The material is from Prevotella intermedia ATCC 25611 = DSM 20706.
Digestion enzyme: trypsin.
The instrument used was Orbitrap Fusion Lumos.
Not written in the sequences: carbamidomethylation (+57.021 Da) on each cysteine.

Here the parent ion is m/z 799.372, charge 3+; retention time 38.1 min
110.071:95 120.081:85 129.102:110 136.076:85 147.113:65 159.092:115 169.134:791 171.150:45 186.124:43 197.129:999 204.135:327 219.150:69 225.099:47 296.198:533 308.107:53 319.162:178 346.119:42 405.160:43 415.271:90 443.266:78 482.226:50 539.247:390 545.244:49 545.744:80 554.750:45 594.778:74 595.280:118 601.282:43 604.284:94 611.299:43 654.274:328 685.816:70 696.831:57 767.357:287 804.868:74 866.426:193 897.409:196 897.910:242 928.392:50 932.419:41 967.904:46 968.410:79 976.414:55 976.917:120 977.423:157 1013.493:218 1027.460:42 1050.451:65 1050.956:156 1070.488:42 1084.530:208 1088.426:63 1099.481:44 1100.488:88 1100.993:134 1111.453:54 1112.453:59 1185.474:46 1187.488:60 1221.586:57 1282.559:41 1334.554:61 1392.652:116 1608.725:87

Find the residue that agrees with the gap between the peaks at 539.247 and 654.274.
Measured gap 115.027 versus residue mass 115.027: a match to aspartate (D).

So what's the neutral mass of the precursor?
The neutral mass is 2395.094 Da, from (m/z − 1.00728) × 3.

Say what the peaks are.
y1+ (147.113); y2+ (204.135); y3+ (319.162); y4+ (482.226); y5+ (539.247); y6+ (654.274); y7+ (767.357); y8+ (866.426); y9+ (1013.493); y10+ (1084.530); y11+ (1221.586); y11++ (611.299); y14+ (1392.652); y14++ (696.831); y16+ (1608.725); y16++ (804.868); y18++ (897.409); y19++ (977.423); y20++ (1050.956); y21++ (1100.488); b2+ (197.129); b3+ (296.198); b4+ (443.266); y1-H2O+ (129.102); y2-H2O+ (186.124); y19-H2O++ (968.410); a2+ (169.134); a4+ (415.271); internal FC (308.107); internal CGQ (346.119); Imm-H (110.071); Imm-F (120.081); Imm-Y (136.076); y18++ isotope (897.910); y21++ isotope (1100.993)

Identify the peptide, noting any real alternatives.
PVVFCGQSEGGGHAFVIDGYDGK
Probability: 0.99

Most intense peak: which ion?
The m/z 197.129 peak is b2+, meaning the first 2 residues (PV), charge 1+.